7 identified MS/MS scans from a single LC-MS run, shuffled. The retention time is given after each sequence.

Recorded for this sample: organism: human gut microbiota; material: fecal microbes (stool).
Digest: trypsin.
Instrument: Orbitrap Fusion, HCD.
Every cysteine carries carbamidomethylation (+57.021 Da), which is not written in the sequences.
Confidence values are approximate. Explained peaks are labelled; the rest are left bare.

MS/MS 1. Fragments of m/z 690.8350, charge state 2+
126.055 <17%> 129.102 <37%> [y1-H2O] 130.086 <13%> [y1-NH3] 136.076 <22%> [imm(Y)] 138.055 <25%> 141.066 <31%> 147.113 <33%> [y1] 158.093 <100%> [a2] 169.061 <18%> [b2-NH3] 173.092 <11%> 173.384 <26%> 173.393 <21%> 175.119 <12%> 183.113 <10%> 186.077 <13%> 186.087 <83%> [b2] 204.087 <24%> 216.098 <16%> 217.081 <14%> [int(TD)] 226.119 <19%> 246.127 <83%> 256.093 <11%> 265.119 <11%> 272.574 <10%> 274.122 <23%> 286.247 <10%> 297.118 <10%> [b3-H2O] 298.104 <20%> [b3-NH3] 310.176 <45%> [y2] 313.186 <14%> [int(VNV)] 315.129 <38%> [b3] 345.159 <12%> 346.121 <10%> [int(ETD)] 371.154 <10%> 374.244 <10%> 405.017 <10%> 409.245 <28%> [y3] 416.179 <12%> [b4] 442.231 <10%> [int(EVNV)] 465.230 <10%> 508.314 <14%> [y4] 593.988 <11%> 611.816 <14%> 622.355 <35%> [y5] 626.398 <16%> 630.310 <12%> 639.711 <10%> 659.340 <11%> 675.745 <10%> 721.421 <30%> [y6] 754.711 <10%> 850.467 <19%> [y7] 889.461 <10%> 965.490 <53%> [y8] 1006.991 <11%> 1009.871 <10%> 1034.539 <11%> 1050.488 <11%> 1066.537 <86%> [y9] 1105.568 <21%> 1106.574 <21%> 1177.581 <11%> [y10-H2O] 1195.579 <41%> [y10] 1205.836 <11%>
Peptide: NAETDEVNVVYK
Est. probability: 99%
Alternatives: none found
tR = 66.0 min

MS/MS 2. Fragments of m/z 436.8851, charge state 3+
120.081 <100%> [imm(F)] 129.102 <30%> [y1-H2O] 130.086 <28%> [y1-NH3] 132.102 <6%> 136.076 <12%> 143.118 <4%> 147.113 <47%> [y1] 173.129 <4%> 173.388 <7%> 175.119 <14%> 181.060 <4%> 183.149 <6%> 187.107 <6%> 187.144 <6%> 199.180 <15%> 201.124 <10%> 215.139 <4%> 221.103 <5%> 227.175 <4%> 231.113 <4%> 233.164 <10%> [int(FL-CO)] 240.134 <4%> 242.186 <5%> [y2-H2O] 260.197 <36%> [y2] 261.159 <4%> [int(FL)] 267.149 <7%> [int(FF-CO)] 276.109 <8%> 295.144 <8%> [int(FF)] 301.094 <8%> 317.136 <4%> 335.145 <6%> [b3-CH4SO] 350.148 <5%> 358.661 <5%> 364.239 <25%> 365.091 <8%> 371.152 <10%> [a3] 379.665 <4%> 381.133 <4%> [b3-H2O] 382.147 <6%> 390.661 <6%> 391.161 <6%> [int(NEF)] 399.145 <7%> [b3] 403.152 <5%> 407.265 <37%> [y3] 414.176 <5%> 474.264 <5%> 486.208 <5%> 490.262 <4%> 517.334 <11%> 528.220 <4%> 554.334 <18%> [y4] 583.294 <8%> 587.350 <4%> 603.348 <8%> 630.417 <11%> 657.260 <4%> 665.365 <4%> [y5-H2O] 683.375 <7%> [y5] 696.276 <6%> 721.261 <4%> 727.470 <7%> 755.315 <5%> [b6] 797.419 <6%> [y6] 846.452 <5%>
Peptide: NM(+15.99)HINEFFLK
Est. probability: 99%
Alternatives: none found
tR = 81.9 min

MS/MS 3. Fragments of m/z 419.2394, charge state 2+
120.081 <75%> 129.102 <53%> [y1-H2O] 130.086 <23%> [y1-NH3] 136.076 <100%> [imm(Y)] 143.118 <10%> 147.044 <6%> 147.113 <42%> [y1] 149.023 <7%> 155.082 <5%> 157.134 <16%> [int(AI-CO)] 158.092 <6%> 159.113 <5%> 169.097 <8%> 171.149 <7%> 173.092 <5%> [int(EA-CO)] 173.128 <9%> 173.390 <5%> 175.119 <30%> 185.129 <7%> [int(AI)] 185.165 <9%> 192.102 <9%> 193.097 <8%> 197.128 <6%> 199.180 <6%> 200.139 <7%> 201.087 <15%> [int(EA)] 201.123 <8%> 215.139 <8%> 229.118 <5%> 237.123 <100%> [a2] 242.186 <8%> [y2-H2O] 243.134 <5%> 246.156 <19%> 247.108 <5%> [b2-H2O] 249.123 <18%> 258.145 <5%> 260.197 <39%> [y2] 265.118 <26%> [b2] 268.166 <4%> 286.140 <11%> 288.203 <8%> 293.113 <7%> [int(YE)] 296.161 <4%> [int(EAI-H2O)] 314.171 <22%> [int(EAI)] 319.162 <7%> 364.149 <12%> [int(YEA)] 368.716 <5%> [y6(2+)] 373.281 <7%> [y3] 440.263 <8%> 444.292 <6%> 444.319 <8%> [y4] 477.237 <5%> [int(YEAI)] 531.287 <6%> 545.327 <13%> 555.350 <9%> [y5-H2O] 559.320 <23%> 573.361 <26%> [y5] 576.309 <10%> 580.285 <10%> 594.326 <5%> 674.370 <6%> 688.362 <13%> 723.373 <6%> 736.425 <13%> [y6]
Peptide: TYEAIIK
Est. probability: 99%
Alternatives: none found
tR = 40.4 min

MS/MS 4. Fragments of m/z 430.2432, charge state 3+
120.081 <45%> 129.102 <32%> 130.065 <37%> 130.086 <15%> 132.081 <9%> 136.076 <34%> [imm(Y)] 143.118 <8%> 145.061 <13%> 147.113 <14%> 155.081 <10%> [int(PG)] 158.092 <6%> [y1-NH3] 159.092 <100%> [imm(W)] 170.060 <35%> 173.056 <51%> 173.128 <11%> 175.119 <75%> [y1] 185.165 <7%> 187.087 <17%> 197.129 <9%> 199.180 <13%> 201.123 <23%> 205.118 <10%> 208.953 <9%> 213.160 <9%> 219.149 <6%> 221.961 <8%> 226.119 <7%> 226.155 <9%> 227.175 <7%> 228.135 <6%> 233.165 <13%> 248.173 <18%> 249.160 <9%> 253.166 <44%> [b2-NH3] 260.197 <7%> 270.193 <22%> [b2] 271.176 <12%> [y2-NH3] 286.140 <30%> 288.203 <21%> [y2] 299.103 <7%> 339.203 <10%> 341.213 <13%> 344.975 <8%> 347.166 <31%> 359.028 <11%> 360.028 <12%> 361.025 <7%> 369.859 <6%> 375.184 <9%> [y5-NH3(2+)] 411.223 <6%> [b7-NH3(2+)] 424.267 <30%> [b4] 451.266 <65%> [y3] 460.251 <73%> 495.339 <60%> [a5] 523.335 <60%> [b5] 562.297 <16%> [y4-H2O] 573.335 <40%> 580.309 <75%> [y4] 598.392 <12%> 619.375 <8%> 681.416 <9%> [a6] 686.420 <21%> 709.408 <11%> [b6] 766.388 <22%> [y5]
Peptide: LRPGVWEYIR
Est. probability: 99%
Alternatives: none found
tR = 99.1 min

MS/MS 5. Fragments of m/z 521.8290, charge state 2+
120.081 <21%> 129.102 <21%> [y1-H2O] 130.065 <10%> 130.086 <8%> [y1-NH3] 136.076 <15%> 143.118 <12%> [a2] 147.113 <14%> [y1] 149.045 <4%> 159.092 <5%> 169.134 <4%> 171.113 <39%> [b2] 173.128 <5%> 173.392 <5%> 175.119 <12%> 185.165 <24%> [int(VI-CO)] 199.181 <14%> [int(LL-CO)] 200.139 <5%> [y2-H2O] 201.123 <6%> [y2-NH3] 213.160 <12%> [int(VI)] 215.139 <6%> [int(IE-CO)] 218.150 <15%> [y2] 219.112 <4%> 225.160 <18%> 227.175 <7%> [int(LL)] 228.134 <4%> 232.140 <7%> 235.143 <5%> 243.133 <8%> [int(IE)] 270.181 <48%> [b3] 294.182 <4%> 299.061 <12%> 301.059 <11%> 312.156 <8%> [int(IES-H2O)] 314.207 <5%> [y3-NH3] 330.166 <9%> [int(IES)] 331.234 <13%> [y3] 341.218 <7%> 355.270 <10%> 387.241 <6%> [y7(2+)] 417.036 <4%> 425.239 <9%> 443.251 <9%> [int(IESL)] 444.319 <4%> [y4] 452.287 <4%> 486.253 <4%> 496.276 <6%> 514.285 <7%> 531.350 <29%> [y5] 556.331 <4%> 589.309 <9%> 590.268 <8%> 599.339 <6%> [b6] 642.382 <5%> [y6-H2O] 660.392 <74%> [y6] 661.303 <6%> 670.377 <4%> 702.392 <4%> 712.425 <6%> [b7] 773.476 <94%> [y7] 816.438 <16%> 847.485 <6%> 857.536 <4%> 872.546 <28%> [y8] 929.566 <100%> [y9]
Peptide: IGVIESLLAK
Est. probability: 99%
Alternatives: none found
tR = 134.5 min

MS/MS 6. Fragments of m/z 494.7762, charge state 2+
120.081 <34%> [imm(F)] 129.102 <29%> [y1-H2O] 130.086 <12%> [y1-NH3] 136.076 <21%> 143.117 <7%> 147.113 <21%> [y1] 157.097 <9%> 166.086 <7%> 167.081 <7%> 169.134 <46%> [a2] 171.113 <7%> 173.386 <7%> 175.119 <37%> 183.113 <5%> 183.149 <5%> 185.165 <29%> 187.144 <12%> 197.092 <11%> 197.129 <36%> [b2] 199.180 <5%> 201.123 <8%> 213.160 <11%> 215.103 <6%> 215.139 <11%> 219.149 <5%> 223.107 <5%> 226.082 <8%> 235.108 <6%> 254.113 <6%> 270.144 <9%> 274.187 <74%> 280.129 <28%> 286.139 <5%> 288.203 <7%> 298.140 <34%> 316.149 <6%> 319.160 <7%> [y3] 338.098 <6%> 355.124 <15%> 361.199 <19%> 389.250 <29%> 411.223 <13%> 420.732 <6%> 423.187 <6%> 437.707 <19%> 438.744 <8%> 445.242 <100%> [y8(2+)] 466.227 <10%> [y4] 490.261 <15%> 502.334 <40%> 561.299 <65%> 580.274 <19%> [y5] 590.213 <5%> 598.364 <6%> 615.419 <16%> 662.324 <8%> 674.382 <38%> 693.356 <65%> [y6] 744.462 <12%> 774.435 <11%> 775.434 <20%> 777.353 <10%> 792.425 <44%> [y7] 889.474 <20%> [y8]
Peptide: VPVINFGDK
Est. probability: 99%
Alternatives: none found
tR = 79.4 min

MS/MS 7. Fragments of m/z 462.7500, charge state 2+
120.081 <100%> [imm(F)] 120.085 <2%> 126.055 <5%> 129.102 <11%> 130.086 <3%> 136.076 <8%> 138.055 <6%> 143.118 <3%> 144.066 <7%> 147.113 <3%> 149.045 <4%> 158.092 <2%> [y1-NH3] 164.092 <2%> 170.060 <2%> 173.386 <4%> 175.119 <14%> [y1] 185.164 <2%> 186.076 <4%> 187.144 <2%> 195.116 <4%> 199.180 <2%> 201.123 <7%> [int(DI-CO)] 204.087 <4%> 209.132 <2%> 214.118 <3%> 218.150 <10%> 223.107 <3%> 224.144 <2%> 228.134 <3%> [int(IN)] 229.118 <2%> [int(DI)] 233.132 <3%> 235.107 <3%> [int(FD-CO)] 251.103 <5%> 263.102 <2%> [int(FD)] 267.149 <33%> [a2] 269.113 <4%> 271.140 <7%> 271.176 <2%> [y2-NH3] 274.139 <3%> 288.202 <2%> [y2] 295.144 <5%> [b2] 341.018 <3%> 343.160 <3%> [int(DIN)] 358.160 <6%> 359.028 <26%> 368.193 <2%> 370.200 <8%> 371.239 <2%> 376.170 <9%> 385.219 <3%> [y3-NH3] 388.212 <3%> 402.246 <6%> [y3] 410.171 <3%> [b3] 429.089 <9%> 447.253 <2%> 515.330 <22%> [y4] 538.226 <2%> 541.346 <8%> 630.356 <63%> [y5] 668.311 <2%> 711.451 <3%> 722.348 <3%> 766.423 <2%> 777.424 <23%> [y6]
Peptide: FFDINLR
Est. probability: 99%
Alternatives: none found
tR = 123.5 min